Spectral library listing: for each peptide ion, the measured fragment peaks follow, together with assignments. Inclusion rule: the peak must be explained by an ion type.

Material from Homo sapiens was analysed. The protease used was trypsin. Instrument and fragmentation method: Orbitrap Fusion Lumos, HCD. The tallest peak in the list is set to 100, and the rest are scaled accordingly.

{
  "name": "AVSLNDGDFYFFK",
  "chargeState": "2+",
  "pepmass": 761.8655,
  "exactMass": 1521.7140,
  "mass_to_charge": [129.102,136.076,143.118,147.113,171.113,240.135,258.146,294.182,441.251,568.239,604.315,751.384,923.433,1152.504,1352.619],
  "y": [31,56,100,34,65,41,47,36,53,29,31,35,53,98,51],
  "label": ["y1-H2O","Y immonium","a2","y1","b2","b3-H2O","b3","y2","y3","y9-NH3 2+","y4","y5","y7","y9","y11"]
}
Confidence: 99%

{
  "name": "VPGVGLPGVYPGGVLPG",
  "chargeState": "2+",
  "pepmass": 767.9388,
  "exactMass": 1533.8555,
  "mass_to_charge": [136.076,155.082,173.093,254.151,268.167,286.178,495.330,523.327,677.402,776.470,939.534,1150.629,1249.699],
  "y": [17,26,100,14,22,9,8,16,10,22,42,20,13],
  "label": ["Y immonium","y2-H2O","y2","b3","y3-H2O","y3","a6","b6","b8","b9","b10","b13","b14"]
}
Confidence: 98%

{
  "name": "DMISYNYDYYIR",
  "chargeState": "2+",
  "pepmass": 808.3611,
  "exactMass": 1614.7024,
  "mass_to_charge": [136.076,175.120,201.124,219.081,247.076,271.178,278.116,288.205,360.162,429.183,451.269,614.333,729.360,892.425,989.441,1006.469,1169.533,1239.547,1256.565,1369.652],
  "y": [41,24,9,66,43,4,6,6,9,7,8,41,19,22,6,40,36,7,100,16],
  "label": ["Y immonium","y1","int(IS)","a2","b2","y2-NH3","int(YN)","y2","b3","b4-H2O","y3","y4","y5","y6","y7-NH3","y7","y8","y9-NH3","y9","y10"]
}
Confidence: 99%